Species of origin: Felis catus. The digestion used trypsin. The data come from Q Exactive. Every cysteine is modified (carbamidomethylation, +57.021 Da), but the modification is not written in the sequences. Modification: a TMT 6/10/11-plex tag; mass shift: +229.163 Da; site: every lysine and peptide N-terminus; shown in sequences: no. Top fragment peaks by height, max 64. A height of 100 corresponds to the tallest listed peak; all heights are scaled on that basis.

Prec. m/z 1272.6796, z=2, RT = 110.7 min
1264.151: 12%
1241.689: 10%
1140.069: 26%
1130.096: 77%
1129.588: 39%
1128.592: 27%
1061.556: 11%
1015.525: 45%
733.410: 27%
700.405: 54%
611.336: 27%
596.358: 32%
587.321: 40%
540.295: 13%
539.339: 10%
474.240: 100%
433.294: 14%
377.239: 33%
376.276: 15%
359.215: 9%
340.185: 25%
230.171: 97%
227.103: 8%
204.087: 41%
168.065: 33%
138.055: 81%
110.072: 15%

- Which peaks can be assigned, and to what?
  376.276 = y1 | 433.294 = y2 | 596.358 = y3 | 733.410 = y4 | 1061.556 = y7 | 359.215 = b1 | 474.240 = b2 | 587.321 = b3 | 700.405 = b4 | 1015.525 = b6 | 1128.592 = b7 | 1241.689 = b8 | 1264.151 = precursor-NH3++ | 110.072 = H immonium | 230.171 = intact tag

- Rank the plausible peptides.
  1. EDLIWELLNQAQEHYGK, probability 99%

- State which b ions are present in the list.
  b1, b2, b3, b4, b6, b7 and b8.

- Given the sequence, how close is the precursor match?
  Referenced to the computed m/z of 1272.6786, the error is +0.8 ppm.